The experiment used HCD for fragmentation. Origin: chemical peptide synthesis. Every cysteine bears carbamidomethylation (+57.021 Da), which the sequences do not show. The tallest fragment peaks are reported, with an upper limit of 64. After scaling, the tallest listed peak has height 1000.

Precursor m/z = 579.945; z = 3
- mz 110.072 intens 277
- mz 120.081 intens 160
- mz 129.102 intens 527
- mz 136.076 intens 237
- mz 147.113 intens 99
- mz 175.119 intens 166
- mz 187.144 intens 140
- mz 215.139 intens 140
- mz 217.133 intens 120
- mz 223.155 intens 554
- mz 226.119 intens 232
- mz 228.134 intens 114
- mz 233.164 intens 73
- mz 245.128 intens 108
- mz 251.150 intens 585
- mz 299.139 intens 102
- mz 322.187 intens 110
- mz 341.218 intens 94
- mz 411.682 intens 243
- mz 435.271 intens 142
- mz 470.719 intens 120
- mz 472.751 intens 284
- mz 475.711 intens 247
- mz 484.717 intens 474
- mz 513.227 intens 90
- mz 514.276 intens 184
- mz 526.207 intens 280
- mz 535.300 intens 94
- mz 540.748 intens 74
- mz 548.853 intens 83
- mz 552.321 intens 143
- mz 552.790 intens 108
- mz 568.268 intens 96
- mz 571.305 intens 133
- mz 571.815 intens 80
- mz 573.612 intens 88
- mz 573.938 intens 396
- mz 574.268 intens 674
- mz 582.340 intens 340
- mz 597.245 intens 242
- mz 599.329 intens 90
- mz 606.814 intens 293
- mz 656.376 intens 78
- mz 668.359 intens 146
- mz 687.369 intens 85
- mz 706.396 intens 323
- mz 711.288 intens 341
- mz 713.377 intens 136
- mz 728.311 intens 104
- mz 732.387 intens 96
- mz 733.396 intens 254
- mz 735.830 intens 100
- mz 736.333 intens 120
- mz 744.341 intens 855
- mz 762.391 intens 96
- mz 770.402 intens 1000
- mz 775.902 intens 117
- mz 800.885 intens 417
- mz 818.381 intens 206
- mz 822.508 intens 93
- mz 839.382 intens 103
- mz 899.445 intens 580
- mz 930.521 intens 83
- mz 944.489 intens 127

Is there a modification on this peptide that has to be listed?
No, none.

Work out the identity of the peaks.
| m/z | ion |
|---|---|
| 175.119 | y1 +R |
| 322.187 | y2 +F |
| 435.271 | y3 +L |
| 582.340 | y4 +F |
| 713.377 | y5 +M |
| 770.402 | y6 +G |
| 899.445 | y7 +E |
| 514.276 | y8++ +K |
| 606.814 | y10++ +AN |
| 744.341 | y12++ +CD |
| 800.885 | y13++ +I |
| 251.150 | b2 +HI |
| 526.207 | b4 +CD |
| 597.245 | b5 +A |
| 711.288 | b6 +N |
| 839.382 | b7 +K |
| 484.717 | b8++ +E |
| 513.227 | b9++ +G |
| 735.830 | y12-NH3++ |
| 411.682 | b7-NH3++ |
| 475.711 | b8-H2O++ |
| 223.155 | a2 |
| 573.938 | p-H2O+++ |
| 574.268 | p-NH3+++ |
| 110.072 | immonium H |
| 120.081 | immonium F |
| 736.333 | y12-NH3++ M+1 |

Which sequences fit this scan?
HICDANKEGMFLFR
Reliability: confident, 99%

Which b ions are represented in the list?
b2, b4, b5, b6, b7, b8 and b9.

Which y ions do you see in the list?
y1, y2, y3, y4, y5, y6, y7, y8, y10, y12 and y13.